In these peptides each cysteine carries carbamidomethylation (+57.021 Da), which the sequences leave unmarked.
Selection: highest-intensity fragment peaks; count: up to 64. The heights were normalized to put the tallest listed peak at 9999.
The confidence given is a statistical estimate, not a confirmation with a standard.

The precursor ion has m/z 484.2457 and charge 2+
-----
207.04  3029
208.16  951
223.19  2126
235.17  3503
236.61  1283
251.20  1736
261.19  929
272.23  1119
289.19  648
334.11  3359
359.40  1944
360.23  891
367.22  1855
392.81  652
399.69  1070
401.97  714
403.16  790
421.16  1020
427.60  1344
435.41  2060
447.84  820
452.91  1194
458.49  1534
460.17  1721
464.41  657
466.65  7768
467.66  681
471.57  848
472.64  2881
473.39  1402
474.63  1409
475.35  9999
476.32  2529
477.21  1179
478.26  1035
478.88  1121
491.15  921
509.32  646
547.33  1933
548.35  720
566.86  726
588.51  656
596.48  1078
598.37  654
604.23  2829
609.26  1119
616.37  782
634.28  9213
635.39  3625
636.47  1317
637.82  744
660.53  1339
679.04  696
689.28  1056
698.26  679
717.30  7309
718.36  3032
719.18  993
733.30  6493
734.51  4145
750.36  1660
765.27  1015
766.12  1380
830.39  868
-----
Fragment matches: a2 = 207.04, b2 = 235.17, y2 = 272.23, b3 = 334.11, y7^2+ = 367.22, b4-18 = 403.16, b4 = 421.16, y4 = 460.17, precursor-18^2+ = 475.35, y5 = 547.33, y5 isotope = 548.35, b6 = 609.26, y6-18 = 616.37, y6 = 634.28, y6 isotope = 635.39, y7 = 733.30
Ranked matches:
#1 SFVSSTSPR (prob. 99%)
Formula: C41H66N12O15
Precursor error: -0.2 ppm
Share of listed intensity explained: 40%
Backbone bonds with an ion: 6 of 8
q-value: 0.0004
Observed mass: 966.477 Da

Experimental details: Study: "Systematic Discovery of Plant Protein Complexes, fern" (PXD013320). Sampled organism(s): Ceratopteris richardii. Experimental condition: run type: fraction series; material: frond extract; extract: native extract, size exclusion chromatography. Digestion of the proteins employed trypsin. Source instrument: Orbitrap Fusion. Fragment m/z values are accurate only to about 0.5.